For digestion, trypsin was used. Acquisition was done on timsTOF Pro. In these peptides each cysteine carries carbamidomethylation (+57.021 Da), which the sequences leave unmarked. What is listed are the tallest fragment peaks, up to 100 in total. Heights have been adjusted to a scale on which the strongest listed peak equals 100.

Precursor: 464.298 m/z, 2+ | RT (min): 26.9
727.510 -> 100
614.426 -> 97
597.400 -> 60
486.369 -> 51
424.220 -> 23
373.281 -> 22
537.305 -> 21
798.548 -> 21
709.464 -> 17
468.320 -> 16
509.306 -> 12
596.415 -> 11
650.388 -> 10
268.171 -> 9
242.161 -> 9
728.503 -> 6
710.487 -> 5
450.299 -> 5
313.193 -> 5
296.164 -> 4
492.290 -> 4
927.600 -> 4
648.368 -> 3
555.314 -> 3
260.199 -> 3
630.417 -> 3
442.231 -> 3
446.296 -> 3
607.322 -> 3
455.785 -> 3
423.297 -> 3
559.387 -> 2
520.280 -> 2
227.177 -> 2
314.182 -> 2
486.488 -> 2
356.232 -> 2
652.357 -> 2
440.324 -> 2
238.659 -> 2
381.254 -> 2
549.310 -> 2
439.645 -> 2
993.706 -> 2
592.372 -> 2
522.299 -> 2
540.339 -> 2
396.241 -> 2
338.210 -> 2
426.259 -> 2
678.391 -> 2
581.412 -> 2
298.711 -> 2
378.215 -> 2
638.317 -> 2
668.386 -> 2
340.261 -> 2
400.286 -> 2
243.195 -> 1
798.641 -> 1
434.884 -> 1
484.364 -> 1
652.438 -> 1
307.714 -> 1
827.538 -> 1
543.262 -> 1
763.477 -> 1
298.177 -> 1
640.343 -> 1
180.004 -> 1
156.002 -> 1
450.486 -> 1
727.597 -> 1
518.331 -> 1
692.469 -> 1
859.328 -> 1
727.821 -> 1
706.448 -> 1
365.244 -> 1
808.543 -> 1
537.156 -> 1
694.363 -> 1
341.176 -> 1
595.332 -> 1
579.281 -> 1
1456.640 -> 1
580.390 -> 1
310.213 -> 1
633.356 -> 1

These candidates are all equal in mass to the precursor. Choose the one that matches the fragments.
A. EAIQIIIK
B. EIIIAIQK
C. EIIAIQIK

EAIQIIIK, option A. Match counts for b and y ions: 9 for A, 2 for B and 4 for C.

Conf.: 0.99
Annotated peaks:
227.177	internal II
260.199	y2
296.164	b3-H2O
307.714	y5²⁺
340.261	internal III
373.281	y3
424.220	b4-H2O
442.231	b4
455.785	parent-NH3²⁺
468.320	internal IQII
486.369	y4
537.305	b5-H2O
555.314	b5
597.400	y5-NH3
614.426	y5
650.388	b6-H2O
710.487	y6-NH3
727.510	y6
763.477	b7-H2O
798.548	y7